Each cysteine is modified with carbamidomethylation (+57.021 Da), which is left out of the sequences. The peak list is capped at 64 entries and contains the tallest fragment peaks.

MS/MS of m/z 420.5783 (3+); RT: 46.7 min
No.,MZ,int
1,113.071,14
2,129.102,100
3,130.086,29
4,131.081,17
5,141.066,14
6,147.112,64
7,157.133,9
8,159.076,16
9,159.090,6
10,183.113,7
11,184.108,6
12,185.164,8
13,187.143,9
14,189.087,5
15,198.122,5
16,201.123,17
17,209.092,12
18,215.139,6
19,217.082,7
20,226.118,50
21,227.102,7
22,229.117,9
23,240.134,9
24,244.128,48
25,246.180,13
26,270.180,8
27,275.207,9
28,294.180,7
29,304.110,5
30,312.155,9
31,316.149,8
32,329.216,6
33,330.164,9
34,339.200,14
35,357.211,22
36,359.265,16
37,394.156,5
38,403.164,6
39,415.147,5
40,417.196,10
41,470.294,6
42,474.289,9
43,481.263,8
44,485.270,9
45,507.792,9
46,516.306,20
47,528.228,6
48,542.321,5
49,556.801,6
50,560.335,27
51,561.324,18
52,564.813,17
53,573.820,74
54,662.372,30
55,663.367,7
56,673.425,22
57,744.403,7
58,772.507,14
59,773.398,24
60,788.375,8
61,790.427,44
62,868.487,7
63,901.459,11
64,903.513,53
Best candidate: IDKIQTSDLVK
Confidence: 0.99
Mods: none | Elemental formula: C55H98N14O19 | Precursor error: -0.2 ppm | Share of listed intensity explained: 64% | Cleavages seen: 10 of 10 | Species: Marchantia polymorpha | Observed mass: 1258.713 Da | Order taken from the database: none
Matched peaks:
- 147.112: y_1 +K
- 246.180: y_2 +V
- 359.265: y_3 +L
- 474.289: y_4 +D
- 561.324: y_5 +S
- 662.372: y_6 +T
- 790.427: y_7 +Q
- 903.513: y_8 +I
- 516.306: y_9^2 +K
- 573.820: y_10^2 +D
- 229.117: b_2 +ID
- 357.211: b_3 +K
- 470.294: b_4 +I
- 901.459: b_8
- 129.102: y_1-H2O
- 130.086: y_1-NH3
- 773.398: y_7-NH3
- 507.792: y_9-NH3^2
- 564.813: y_10-H2O^2
- 339.200: b_3-H2O
- 201.123: a_2
- 329.216: a_3
- 189.087: int(TS)
- 244.128: int(DK)
- 316.149: int(SDL)
- 417.196: int(TSDL)
- 485.270: int(DKIQ)

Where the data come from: This one is from Marchantia polymorpha. Conditions of this sample: run type: fraction series; material: thallus with rhizoids; pooled conditions: Tak-1, Tak-2, Mpfer-1, Mpmri-1; extract: strong cation exchange fractionation; fraction: SCX fraction 6. Peptides were produced with trypsin as the protease. MS2 spectra: HCD, acquired on Q Exactive Plus.